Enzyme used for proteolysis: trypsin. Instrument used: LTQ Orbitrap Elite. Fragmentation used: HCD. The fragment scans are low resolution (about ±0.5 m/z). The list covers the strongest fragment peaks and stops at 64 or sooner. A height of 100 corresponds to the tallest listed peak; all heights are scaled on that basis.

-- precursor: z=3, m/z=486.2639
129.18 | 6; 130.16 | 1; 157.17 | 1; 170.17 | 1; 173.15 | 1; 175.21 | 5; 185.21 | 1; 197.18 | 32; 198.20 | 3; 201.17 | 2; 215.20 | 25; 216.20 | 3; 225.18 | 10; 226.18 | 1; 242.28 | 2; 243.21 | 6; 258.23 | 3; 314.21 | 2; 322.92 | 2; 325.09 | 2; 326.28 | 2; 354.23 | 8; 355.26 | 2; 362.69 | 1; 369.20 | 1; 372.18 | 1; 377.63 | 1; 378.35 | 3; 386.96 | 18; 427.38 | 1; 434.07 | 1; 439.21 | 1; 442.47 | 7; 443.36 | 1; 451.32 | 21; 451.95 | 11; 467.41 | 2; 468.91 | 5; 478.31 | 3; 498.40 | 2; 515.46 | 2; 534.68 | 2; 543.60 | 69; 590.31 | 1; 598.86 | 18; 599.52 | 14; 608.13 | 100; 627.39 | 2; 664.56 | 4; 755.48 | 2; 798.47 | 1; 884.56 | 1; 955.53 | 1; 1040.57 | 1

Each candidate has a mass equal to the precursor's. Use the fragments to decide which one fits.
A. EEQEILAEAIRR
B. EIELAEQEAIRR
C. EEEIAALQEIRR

Answer: B (EIELAEQEAIRR).

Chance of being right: 0.99
Peak identities:
  175.21 y1 +R
  322.92 y5^2
  386.96 y6^2 +Q
  451.32 y7^2 +E
  325.09 y8^3 +A
  543.60 y9^2 +L
  608.13 y10^2 +E
  664.56 y11^2 +I
  243.21 b2 +EI
  314.21 y2-17
  755.48 y6-17
  442.47 y7-18^2
  598.86 y10-18^2
  225.18 b2-18
  354.23 b3-18
  215.20 a2
  355.26 b3-18 isotope